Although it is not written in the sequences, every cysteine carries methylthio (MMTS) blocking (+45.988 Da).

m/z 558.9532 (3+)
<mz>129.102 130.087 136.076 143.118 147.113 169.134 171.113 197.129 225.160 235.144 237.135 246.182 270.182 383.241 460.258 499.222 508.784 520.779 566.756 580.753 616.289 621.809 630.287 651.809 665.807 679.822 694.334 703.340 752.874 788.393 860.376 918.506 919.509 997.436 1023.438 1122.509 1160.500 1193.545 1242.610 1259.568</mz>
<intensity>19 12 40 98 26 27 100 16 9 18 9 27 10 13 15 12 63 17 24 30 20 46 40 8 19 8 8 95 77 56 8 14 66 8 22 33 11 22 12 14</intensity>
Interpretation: VAVYSDADRDSLHVK
Assignment confidence: confident
Alternative assignments: nothing close
Modifications: none
Chemical formula: C72H115N21O25
Intensity explained: 57%
Cleavages seen: 8 of 14
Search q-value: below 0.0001
Neutral mass: 1673.838 Da
Cleavage: one end was not made by the enzyme
Order not fixed by the main ion series: S5-D6, A7-L12
Fragment ions:
- y1-H2O, 129.10
- y1-NH3, 130.09
- Imm-Y, 136.08
- a2, 143.12
- y1, 147.11
- b2, 171.11
- int HV, 237.14
- y2, 246.18
- b3, 270.18
- y3, 383.24
- y9++, 520.78
- y11++, 621.81
- y12-H2O++, 694.33
- y12++, 703.34
- y13++, 752.87
- y14++, 788.39
- y11, 1242.61

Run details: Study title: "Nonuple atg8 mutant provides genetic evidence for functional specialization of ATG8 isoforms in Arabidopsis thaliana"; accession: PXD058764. The analysed material came from Arabidopsis thaliana. enzyme=trypsin. Spectra from Orbitrap Exploris 480, fragmentation method HCD.